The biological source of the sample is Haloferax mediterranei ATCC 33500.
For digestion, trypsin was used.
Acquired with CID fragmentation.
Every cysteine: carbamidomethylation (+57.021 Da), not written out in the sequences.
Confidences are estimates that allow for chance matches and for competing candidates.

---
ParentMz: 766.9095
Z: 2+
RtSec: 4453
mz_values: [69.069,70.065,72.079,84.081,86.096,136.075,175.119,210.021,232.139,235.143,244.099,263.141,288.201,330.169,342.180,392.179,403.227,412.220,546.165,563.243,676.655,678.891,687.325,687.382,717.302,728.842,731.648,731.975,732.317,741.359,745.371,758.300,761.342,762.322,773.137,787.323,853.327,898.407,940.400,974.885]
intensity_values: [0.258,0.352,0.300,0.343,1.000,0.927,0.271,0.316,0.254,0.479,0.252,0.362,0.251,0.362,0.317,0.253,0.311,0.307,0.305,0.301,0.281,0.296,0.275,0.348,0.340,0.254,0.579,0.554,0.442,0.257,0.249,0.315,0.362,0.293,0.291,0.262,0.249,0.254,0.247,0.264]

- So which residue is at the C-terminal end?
  Arginine (R)

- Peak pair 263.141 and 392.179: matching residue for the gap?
  The peaks are 129.038 apart, matching glutamate (E) with residue mass 129.043.

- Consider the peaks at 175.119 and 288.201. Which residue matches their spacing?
  The gap amounts to 113.082; the matching residue is leucine or isoleucine (L/I) at residue mass 113.084.

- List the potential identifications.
  1) YVENGGILHYVLR | 90%

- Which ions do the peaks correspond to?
  immonium V = 72.079 | immonium L/I = 86.096 | immonium Y = 136.075 | y(1)+ = 175.119 | a(2)+ = 235.143 | b(2)+ = 263.141 | y(2)+ = 288.201 | b(3)+ = 392.179 | b(5)+ = 563.243 | y(5)+ = 687.382